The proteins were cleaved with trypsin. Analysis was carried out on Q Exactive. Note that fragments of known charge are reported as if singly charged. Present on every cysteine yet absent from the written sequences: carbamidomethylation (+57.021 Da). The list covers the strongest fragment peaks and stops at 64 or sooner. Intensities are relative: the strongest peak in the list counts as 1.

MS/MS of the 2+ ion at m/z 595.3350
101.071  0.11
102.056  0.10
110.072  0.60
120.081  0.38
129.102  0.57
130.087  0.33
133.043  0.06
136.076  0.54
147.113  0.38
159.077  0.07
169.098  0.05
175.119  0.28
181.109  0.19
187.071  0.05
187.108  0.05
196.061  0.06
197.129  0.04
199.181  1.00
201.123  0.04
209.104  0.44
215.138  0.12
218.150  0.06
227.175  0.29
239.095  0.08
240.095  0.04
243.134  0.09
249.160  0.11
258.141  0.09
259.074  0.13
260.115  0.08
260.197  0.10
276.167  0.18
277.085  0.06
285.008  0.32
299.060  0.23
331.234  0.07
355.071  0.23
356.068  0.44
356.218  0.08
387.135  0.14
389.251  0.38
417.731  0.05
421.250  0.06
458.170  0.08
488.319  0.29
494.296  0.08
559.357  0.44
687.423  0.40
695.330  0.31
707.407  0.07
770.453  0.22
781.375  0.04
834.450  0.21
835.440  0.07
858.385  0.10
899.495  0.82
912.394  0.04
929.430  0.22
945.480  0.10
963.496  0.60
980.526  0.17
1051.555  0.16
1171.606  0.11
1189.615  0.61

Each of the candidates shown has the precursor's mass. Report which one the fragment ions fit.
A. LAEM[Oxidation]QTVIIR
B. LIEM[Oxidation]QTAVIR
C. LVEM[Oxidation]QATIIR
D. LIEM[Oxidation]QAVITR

The answer is D.

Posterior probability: 0.99
Peaks accounted for: 101.071 -> Q immonium; 102.056 -> E immonium; 175.119 -> y1; 199.181 -> a2; 227.175 -> b2; 276.167 -> y2; 356.218 -> b3; 389.251 -> y3; 417.731 -> y7^2; 488.319 -> y4; 559.357 -> y5; 770.453 -> y7-CH4SO; 834.450 -> y7; 899.495 -> y8-CH4SO; 945.480 -> y8-H2O; 963.496 -> y8